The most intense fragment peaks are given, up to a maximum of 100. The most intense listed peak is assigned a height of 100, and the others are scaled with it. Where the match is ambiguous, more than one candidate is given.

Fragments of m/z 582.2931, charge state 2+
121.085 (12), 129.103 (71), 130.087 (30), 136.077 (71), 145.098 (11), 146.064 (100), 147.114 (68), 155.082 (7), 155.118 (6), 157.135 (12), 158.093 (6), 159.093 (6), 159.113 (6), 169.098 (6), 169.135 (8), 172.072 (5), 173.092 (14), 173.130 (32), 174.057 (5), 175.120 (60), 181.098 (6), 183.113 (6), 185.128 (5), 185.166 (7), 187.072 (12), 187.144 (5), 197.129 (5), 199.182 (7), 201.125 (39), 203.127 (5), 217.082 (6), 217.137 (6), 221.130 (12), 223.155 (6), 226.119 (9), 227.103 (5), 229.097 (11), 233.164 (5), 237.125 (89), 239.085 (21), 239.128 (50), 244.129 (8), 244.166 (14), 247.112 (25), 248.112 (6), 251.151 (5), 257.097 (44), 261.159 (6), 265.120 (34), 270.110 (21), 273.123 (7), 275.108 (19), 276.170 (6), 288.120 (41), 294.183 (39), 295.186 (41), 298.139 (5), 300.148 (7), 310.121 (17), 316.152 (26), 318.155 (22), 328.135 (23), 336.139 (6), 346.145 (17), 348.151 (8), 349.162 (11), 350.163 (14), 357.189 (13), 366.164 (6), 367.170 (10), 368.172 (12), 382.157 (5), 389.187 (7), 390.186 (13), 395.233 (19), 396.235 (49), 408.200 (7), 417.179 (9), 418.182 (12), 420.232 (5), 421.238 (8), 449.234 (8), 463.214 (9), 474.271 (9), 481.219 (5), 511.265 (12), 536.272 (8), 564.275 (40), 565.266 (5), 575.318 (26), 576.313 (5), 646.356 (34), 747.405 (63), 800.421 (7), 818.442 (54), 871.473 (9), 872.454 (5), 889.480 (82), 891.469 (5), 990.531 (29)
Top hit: [Acetyl]-MTAATATALDR 90%
Calculated monoisotopic mass: 1162.5652 Da | Error: +5.5 ppm | Backbone bonds with an ion: 8 of 10 | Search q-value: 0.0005 | Protein: Perilipin (692833, Q2F665) | Protein positions: 129-139 | Taxon: Bombyx mori | Measured neutral mass: 1162.572 Da | Order not fixed by the main ion series: A8-D10
Assignments: 175.120 (y1 +R) | 474.271 (y4 +ALD) | 575.318 (y5 +T) | 646.356 (y6 +A) | 747.405 (y7 +T) | 818.442 (y8 +A) | 889.480 (y9 +A) | 990.531 (y10 +T) | 174.057 (b1 +[Acetyl]-M) | 275.108 (b2 +T) | 346.145 (b3 +A) | 417.179 (b4 +A) | 158.093 (y1-NH3) | 273.123 (y2-NH3) | 871.473 (y9-H2O) | 872.454 (y9-NH3) | 257.097 (b2-H2O) | 328.135 (b3-H2O) | 146.064 (a1) | 247.112 (a2) | 389.187 (a4) | 226.119 (int TAA-H2O) | 244.129 (int TAA)

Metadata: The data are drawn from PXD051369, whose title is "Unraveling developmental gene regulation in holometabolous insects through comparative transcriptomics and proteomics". This sample is of Bombyx mori origin. Sample conditions: material: whole animal; time: egg, freshly laid (white); stage: egg. For digestion, trypsin was used. Peptides were fragmented with HCD and the spectra were recorded on Orbitrap Exploris 480.